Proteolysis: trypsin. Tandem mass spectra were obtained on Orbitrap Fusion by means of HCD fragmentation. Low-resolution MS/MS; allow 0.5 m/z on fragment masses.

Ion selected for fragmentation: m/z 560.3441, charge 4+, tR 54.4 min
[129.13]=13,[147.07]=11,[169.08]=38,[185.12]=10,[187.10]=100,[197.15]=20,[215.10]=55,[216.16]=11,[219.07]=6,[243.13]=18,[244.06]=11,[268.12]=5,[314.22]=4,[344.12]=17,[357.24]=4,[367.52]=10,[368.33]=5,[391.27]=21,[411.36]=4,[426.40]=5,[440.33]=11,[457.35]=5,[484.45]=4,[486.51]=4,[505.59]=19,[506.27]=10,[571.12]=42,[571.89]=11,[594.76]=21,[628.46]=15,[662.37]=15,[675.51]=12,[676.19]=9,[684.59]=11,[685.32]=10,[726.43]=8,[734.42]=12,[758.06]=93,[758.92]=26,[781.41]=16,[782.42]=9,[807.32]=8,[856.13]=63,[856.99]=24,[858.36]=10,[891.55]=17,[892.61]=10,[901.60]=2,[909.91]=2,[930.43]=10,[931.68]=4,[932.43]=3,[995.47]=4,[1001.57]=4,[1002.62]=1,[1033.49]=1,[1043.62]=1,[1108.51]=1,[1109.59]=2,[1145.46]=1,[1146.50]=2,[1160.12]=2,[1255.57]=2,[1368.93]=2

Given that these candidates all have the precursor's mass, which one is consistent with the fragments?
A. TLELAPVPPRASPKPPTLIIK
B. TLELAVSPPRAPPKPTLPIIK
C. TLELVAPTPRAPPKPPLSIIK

A; TLELAPVPPRASPKPPTLIIK. In terms of matched b and y ions, the counts are 20 for A, 16 for B and 10 for C.

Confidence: secure
Marked peaks: {"147.07": "y1", "684.59": "y6", "781.41": "y7", "391.27": "y7 2+", "758.06": "y14 2+", "505.59": "y14 3+", "807.32": "y15 2+", "856.13": "y16 2+", "571.12": "y16 3+", "594.76": "y17 3+", "675.51": "y19 3+", "215.10": "b2", "344.12": "b3", "457.35": "b4", "411.36": "b8 2+", "129.13": "y1-H2O", "243.13": "y2-NH3", "197.15": "b2-H2O", "187.10": "a2", "891.55": "y17 2+ or y8-H2O", "782.42": "y7 iso1"}